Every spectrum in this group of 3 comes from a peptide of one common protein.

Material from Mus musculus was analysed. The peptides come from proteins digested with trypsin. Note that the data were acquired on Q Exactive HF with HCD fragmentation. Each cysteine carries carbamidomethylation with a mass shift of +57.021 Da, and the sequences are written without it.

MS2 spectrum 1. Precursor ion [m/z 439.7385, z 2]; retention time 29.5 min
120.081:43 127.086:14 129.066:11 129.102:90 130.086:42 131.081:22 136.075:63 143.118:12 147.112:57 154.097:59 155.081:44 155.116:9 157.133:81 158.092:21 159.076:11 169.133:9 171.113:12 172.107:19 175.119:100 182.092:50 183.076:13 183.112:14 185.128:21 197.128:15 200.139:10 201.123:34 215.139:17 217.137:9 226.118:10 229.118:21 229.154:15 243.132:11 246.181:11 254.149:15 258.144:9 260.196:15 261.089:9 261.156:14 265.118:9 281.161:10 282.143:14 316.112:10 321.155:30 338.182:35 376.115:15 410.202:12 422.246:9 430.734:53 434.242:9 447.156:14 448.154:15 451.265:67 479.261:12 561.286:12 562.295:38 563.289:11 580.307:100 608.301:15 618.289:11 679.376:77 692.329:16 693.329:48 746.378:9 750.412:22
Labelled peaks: y1 (175.119), y4 (580.307), y5 (679.376), y3 (451.265), immonium Y (136.075), prec-H2O²⁺ (430.734), b2-H2O (182.092), y4-H2O (562.295), y2 (338.182), internal VE-CO (201.123), y2-NH3 (321.155), y6 (750.412), y1-NH3 (158.092), internal VE (229.118), a2 (172.107), internal EL-CO (215.139), b3-NH3 (282.143), b2-NH3 (183.076), b4-H2O (410.202), internal AV-CO (143.118), internal AV (171.113), internal EL (243.132), b3-H2O (281.161), y3-NH3 (434.242)
Candidates, best first: {"QAVELYR": "near certain, 99%"}

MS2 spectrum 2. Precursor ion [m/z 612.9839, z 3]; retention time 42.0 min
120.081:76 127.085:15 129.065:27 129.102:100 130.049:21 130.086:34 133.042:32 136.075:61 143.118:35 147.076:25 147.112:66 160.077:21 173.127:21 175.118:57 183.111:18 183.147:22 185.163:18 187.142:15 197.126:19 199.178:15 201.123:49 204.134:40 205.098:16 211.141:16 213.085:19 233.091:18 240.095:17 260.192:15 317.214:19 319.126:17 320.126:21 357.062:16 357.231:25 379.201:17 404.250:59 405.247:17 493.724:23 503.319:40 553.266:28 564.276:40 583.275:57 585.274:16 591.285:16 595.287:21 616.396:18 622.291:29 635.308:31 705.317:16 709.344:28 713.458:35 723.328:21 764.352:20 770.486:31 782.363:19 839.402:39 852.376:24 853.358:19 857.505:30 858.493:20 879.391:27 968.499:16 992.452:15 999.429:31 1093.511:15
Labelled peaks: y1-H2O (129.102), y1 (147.112), y4 (404.250), y2 (204.134), y5 (503.319), y7 (713.458), a2 (143.118), y1-NH3 (130.086), y8 (770.486), y9 (857.505), b6 (622.291), y7²⁺ (357.231), b8 (852.376), b7 (723.328), y3 (317.214), y6 (616.396)
Candidates, best first: {"GLAHNETEQSGPLVSLGK": "near certain, 99%"}

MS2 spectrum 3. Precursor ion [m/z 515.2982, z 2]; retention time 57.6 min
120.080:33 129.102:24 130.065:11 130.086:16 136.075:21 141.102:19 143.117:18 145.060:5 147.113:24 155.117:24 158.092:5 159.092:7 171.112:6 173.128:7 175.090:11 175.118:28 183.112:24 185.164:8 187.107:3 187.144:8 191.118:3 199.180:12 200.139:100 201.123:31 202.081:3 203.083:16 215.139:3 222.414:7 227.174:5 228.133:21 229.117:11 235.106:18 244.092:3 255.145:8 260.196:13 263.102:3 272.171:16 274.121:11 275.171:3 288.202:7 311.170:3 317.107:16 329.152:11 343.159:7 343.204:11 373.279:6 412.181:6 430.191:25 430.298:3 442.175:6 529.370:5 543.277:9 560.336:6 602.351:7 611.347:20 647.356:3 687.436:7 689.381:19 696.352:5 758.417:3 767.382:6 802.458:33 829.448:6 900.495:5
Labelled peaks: a2 (200.139), y7 (802.458), internal LSND (430.191), y1 (147.113), y1-H2O (129.102), b2 (228.133), y6 (689.381), internal SND (317.107), y1-NH3 (130.086), y2 (260.196), y5 (602.351), internal NDL (343.159), y3 (373.279)
Candidates, best first: {"NILSNDLIK": "near certain, 99%"}

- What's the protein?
  Mitogen-activated protein kinase-binding protein 1 (Mapkbp1, Q6NS57).